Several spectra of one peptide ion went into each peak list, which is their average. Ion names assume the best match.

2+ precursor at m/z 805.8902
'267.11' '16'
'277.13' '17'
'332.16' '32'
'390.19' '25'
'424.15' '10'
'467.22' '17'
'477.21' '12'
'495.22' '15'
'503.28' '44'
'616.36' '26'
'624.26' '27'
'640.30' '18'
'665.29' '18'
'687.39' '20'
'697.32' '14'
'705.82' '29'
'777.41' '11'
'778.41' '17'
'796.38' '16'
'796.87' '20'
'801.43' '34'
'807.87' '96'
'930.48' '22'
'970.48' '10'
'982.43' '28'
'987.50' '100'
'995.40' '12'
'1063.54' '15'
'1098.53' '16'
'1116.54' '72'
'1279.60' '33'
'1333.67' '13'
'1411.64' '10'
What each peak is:
| m/z | ion |
|---|---|
| 390.19 | y3+ +NEK |
| 503.28 | y4+ +L |
| 616.36 | y5+ +L |
| 687.39 | y6+ +A |
| 801.43 | y7+ +N |
| 930.48 | y8+ +E |
| 987.50 | y9+ +G |
| 1116.54 | y10+ +E |
| 1279.60 | y11+ +Y |
| 640.30 | y11++ |
| 705.82 | y12++ +M |
| 332.16 | b3+ +SLM |
| 495.22 | b4+ +Y |
| 624.26 | b5+ +E |
| 995.40 | b9+ |
| 970.48 | y9-NH3+ |
| 1098.53 | y10-H2O+ |
| 477.21 | b4-H2O+ |
| 467.22 | a4+ |
| 796.87 | parent-H2O++ |
| 424.15 | MYE internal |
ID: SLMYEGENALLNEK
Confidence in the match: near certain, 99%
PTMs: none
Formula: C69H111N17O25S
Explained intensity: 69%

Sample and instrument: The material is from Zea mays. Fragmentation = CID.